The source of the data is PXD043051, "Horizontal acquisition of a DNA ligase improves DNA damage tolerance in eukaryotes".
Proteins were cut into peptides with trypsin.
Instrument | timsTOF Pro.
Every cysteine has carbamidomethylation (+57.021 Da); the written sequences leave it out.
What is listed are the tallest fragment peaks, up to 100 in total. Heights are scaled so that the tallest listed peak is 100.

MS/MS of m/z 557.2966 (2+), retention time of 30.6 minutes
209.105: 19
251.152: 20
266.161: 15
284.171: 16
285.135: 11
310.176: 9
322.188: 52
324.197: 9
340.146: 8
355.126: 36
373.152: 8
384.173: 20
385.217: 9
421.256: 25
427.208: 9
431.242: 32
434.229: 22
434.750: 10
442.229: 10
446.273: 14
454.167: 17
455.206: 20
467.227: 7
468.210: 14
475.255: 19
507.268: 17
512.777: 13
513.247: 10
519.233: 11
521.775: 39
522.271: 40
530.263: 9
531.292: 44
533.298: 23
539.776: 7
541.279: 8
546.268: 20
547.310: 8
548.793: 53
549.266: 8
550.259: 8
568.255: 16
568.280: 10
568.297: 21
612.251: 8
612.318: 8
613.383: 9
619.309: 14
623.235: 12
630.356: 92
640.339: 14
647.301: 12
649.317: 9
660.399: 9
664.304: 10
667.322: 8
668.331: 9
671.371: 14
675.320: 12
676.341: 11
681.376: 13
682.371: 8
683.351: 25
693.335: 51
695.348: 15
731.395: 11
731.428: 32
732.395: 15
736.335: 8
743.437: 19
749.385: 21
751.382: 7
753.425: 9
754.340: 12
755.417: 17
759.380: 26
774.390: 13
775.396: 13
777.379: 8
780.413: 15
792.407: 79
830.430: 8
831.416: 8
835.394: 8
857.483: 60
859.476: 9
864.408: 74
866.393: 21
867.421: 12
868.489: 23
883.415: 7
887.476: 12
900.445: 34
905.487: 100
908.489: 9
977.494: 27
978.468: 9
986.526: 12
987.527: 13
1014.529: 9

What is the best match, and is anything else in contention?
AHLVFDFHK
Match probability: 0.99

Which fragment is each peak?
y2: 284.171
y3: 431.242
y4: 546.268
y5: 693.335
y6: 792.407
y7: 905.487
y8++: 521.775
b2: 209.105
b3: 322.188
b4: 421.256
b6: 683.351
b7: 830.430
y2-H2O: 266.161
y5-H2O: 675.320
y6-H2O: 774.390
y7-H2O: 887.476
y8-H2O++: 512.777
internal-LVFD: 475.255

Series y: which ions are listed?
y2, y3, y4, y5, y6, y7 and y8.